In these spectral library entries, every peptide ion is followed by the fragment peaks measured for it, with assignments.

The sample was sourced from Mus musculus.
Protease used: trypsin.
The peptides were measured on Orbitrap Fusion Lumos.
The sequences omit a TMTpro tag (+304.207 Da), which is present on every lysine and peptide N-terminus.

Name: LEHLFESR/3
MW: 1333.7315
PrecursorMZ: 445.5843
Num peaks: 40
110.071 100 imm(H)
112.087 3 imm(R-NH3)
115.086 3
116.070 3
120.080 8 imm(F)
158.092 9 y(1)-NH3
175.118 15 y(1)
202.118 2
221.103 7
223.155 6 int HL-CO
227.114 2
230.169 3
233.164 8 int LF-CO
233.180 3
245.124 11 y(2)-NH3
249.098 5 int EH-H2O
249.123 5 int FE-CO
251.149 5 int HL
261.159 4 int LF
262.150 47 y(2)
267.108 5 int EH
277.118 5 int FE
305.214 12 cleaved tag
319.700 4
332.205 3
356.156 4
362.182 2
373.181 2 y(3)-H2O
390.303 14 a(1)
391.193 12 y(3)
418.298 38 b(1)
519.345 15 a(2)
520.249 3 y(4)-H2O
538.260 48 y(4)
547.340 89 b(2)
651.345 34 y(5)
656.404 8 a(3)
684.398 32 b(3)
788.402 12 y(6)
917.444 5 y(7)
Match confidence: high

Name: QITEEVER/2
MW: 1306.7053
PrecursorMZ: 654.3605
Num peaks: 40
112.087 8 imm(R-NH3)
158.092 8 y(1)-NH3
175.119 73 y(1)
230.170 22
269.124 7
287.135 11 y(2)-NH3
304.161 10 y(2)
305.214 15 cleaved tag
315.200 10
320.206 7
321.209 31
323.224 7
360.140 10 int TEE
386.204 5 y(3)-NH3
403.229 31 y(3)
405.278 10 a(1)
433.272 43 b(1)
446.272 5
532.271 33 y(4)
546.357 22 b(2)
590.382 12
629.393 6 b(3)-H2O
636.388 10
647.403 16 b(3)
661.316 9 y(5)
758.435 7 b(4)-H2O
762.361 17 y(6)
776.446 25 b(4)
875.445 18 y(7)
877.492 7 a(5)
905.488 50 b(5)
1003.500 7
1004.552 11 b(6)
1075.532 5
1078.546 18
1129.551 15
1133.575 20
1146.572 72
1150.583 100
1175.569 8
Match confidence: high

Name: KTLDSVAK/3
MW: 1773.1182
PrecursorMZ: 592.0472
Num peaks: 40
136.075 9
230.170 29
232.176 7
233.180 18
305.214 19 cleaved tag
323.224 11
332.234 9
360.228 8
388.286 9
451.319 40 y(1)
522.357 49 y(2)
609.389 19
621.424 9 y(3)
708.456 42 y(4)
722.474 11
737.516 12 b(1)
806.997 48
819.536 10
838.563 8 b(2)
905.536 6
906.539 13
923.652 7 a(3)
936.570 9 y(6)
951.646 9 b(3)
1026.617 5
1037.617 16 y(7)
1066.674 57 b(4)
1153.710 24 b(5)
1224.782 15 a(6)
1252.776 22 b(6)
1323.811 18 b(7)
1446.820 5
1451.854 20
1453.851 38
1459.873 22
1463.889 23
1469.916 12
1541.953 6
1613.989 100
1646.008 21
Match confidence: high

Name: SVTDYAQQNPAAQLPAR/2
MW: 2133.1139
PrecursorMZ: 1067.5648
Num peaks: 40
169.096 6 int PA
175.118 16 y(1)
230.169 15
305.213 14 cleaved tag
326.181 17 y(3)-NH3
343.207 24 y(3)
364.251 7 a(1)
368.192 8 int PAAQ
392.245 39 b(1)
456.291 13 y(4)
463.318 11 a(2)
481.276 7 int PAAQL
491.313 18 b(2)
592.361 13 b(3)
655.388 7 y(6)
707.388 50 b(4)
823.476 34 y(8)
870.450 18 b(5)
920.491 7 y(9)-NH3
937.518 16 y(9)
941.486 16 b(6)
1004.593 7
1065.575 10 y(10)
1193.636 12 y(11)
1197.605 11 b(8)
1264.674 11 y(12)
1265.675 26
1311.647 13 b(9)
1427.736 35 y(13)
1428.739 100
1543.767 19
1644.814 26
1743.881 13
1830.914 9
1905.956 7
1956.960 7
1960.966 9
1973.986 21
1974.982 49
2118.104 13
Match confidence: high

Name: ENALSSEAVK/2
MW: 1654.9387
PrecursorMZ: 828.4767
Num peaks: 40
110.071 9
175.118 22
201.097 57
230.169 52
233.180 15
305.213 38 cleaved tag
390.301 9
418.297 36
434.256 29 b(1)
451.318 100 y(1)
515.227 9
531.307 9
531.381 11
532.383 24
548.298 19 b(2)
550.387 22 y(2)
564.403 9
565.405 30
589.204 8
591.340 17 a(3)
619.335 42 b(3)
621.423 24 y(3)
704.423 9 a(4)
732.417 37 b(4)
810.559 19
837.497 15 y(5)
906.487 10 b(6)
912.508 8
924.526 26 y(6)
1035.522 36 b(7)
1037.614 9 y(7)
1106.559 31 b(8)
1205.630 21 b(9)
1222.687 8 y(9)
1351.737 9
1483.799 8
1494.806 8
1495.798 26
1498.815 18
1637.901 22
Match confidence: high

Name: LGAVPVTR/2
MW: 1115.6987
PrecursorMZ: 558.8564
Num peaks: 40
110.071 9
112.087 3 imm(R-NH3)
158.092 5 y(1)-NH3
169.133 4 int VP-CO
175.118 42 y(1)
197.128 5 int VP
216.134 3
230.170 9
233.180 5
246.076 3
259.140 15 y(2)-NH3
276.166 4 y(2)
298.176 4 int PVT
305.214 13 cleaved tag
323.224 7
390.303 7 a(1)
418.298 17 b(1)
451.320 4
455.261 21 y(4)-NH3
472.288 18 y(4)
475.319 6 b(2)
546.357 29 b(3)
571.356 4 y(5)
617.431 6 a(4)
642.391 5 y(6)
645.425 49 b(4)
699.414 27 y(7)
713.429 3
714.432 11
771.438 5
812.498 6
841.545 8 b(6)
884.529 5
887.540 12
938.548 6
955.567 34
956.567 100
985.567 6
1052.623 7
1098.692 5
Match confidence: high